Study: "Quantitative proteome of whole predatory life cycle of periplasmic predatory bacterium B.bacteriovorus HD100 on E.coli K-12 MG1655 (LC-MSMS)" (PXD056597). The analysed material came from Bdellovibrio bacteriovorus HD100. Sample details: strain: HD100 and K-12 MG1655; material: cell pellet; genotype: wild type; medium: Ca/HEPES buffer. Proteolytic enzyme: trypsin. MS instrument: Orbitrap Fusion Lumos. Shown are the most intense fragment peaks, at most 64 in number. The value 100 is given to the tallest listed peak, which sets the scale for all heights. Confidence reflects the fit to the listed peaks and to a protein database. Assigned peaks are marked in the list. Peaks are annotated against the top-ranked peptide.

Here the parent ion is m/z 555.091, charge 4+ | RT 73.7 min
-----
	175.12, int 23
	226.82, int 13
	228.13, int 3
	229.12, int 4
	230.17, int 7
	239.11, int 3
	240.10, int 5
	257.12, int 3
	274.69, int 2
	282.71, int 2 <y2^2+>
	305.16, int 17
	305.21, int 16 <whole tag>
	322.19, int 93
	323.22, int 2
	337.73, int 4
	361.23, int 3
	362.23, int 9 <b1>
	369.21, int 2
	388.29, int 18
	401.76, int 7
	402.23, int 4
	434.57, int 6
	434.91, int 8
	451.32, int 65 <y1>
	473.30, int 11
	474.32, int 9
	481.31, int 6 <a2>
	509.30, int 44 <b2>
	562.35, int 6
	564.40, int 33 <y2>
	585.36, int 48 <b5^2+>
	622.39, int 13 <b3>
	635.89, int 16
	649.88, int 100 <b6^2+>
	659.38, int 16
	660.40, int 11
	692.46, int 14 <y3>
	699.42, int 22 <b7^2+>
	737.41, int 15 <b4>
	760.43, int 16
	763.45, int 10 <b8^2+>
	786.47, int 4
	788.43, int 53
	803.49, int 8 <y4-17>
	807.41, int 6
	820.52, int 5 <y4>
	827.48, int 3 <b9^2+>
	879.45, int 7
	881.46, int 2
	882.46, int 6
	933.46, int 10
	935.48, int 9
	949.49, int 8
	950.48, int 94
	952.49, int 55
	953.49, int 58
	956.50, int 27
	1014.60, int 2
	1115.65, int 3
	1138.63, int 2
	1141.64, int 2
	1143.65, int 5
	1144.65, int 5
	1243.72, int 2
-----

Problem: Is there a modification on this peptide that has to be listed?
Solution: Yes; a TMTpro tag on the N-terminus, a TMTpro tag on K5 and a TMTpro tag on K11.

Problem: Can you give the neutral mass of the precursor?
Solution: Evaluating 4 × (m/z − 1.00728) gives 2216.335 Da.

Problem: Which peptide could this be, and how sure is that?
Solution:
* [TMTpro]-GFLDK[TMTpro]EVQQLK[TMTpro] (confidence 99%)

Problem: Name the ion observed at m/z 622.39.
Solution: The identity of the m/z 622.39 peak is b3: the first 3 residues (GFL), charge 1+.

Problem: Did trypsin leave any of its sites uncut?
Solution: Number missed: 1, directly after K5.